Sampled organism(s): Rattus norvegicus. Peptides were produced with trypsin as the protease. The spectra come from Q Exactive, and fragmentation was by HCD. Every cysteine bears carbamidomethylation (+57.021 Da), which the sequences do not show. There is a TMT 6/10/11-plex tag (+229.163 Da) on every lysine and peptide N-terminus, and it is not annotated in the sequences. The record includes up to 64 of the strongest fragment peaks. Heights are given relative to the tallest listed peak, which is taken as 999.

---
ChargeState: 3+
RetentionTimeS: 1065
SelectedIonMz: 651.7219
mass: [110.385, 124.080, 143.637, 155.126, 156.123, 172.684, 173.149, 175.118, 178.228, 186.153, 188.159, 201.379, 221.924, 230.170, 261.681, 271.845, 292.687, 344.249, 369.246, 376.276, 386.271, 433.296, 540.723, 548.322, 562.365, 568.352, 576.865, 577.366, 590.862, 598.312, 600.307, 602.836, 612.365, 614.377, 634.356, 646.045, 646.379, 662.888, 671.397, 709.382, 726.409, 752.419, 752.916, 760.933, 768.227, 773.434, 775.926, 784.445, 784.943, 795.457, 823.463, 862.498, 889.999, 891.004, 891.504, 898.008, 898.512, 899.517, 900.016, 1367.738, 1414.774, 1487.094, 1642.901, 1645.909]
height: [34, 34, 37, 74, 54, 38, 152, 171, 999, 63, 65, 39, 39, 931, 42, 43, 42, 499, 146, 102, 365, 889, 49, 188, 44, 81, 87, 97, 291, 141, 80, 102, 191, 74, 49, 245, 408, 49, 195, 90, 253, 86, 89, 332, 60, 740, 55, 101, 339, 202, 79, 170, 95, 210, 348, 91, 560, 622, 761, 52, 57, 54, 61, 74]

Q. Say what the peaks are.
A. {"230.170": "tag ion", "433.296": "y2", "773.434": "y5", "646.379": "p-NH3+++ 13C", "386.271": "b1", "760.933": "b9++", "590.862": "b6++", "726.409": "b4", "646.045": "p-NH3+++", "795.457": "PENPK internal", "671.397": "y8++", "612.365": "b3", "548.322": "y3", "376.276": "y1", "784.445": "y10++", "709.382": "b4-NH3", "752.916": "b9-NH3++ 13C", "752.419": "b9-NH3++", "823.463": "b5", "614.377": "y7++", "775.926": "y10-NH3++", "662.888": "y8-NH3++"}

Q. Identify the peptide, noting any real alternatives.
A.
1. RPENPKPQDGK | near certain, 99%

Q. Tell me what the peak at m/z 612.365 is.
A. The ion b3 accounts for m/z 612.365: the first 3 residues (RPE), charge 1+.